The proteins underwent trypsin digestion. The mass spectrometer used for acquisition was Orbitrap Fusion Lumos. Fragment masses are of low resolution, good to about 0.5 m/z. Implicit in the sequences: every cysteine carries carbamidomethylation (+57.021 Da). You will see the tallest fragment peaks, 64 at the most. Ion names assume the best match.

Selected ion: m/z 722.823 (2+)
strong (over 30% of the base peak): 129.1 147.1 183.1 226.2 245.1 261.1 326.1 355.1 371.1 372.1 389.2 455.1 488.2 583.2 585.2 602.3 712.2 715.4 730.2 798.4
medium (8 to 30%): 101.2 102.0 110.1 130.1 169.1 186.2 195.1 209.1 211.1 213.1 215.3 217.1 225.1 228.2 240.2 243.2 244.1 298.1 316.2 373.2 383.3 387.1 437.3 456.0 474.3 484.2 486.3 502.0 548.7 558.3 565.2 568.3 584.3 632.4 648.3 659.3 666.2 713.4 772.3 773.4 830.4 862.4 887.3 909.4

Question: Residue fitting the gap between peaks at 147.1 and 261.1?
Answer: The gap comes to 114.0. The residue that fits is asparagine (N), residue mass 114.0.

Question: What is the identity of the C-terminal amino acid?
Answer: K, that is, lysine.

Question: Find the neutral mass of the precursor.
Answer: The m/z less the proton mass (1.00728), all multiplied by 2, is 1443.631 Da.

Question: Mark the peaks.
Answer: 147.1 y1 +K, 261.1 y2 +N, 659.3 y5 +TCH, 772.3 y6 +L, 565.2 y9^2 +IED, 316.2 b3 +EGE, 129.1 y1-18, 243.2 y2-18, 244.1 y2-17, 169.1 b2-18, 298.1 b3-18, 102.0 a1, 558.3 y4 or b5, 887.3 y7 or b8, 110.1 imm H

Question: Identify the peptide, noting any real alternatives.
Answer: EGEIEDLTCHNK (0.99)